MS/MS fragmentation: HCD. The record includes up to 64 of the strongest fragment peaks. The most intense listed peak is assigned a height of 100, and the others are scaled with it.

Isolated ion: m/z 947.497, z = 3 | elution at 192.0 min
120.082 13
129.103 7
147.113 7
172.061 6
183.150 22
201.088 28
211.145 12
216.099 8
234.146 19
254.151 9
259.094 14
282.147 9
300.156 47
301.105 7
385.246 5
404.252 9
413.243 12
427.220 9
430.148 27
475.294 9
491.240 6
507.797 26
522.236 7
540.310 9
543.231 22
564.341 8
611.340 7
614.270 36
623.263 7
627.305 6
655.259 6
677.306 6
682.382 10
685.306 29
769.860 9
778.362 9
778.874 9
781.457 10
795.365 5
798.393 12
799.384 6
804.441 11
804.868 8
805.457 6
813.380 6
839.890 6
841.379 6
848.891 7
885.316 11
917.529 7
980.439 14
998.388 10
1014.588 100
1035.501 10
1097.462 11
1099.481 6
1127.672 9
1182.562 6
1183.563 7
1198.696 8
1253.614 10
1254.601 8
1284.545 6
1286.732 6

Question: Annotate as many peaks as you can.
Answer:
mz,ion
147.11,y1 +K
234.15,y2 +S
404.25,y4 +AV
475.29,y5 +A
804.44,y8 +SEI
917.53,y9 +I
1014.59,y10 +P
507.80,y10++
1127.67,y11 +L
564.34,y11++
1198.70,y12 +A
201.09,b2 +EA
300.16,b3 +V
413.24,b4 +I
1035.50,b9
1182.56,b10 +F
1253.61,b11 +A
627.31,b11++
778.36,b14++ +SNT
129.10,y1-H2O
282.15,b3-H2O
769.86,b14-NH3++
813.38,b15-NH3++
848.89,b16-NH3++
385.25,a4
183.15,int. IP-CO
211.15,int. IP
216.10,int. NT
427.22,int. PISE
611.34,int. PISEIA
623.26,int. PDHC[Carbamidomethyl]I
120.08,immonium F
1183.56,b10 iso1

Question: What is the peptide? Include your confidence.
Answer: EAVIPDHC[Carbamidomethyl]IFASNTSALPISEIAAVSK (confidence 0.99)

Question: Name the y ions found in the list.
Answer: y1, y2, y4, y5, y8, y9, y10, y11 and y12.

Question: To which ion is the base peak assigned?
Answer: Assignment for m/z 1014.588: y10, i.e. the last 10 residues (PISEIAAVSK), charge 1+.

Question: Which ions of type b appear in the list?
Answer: b2, b3, b4, b9, b10, b11 and b14.

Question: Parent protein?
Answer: Trifunctional enzyme subunit alpha, mitochondrial (HADHA, P40939), residues 463 to 489.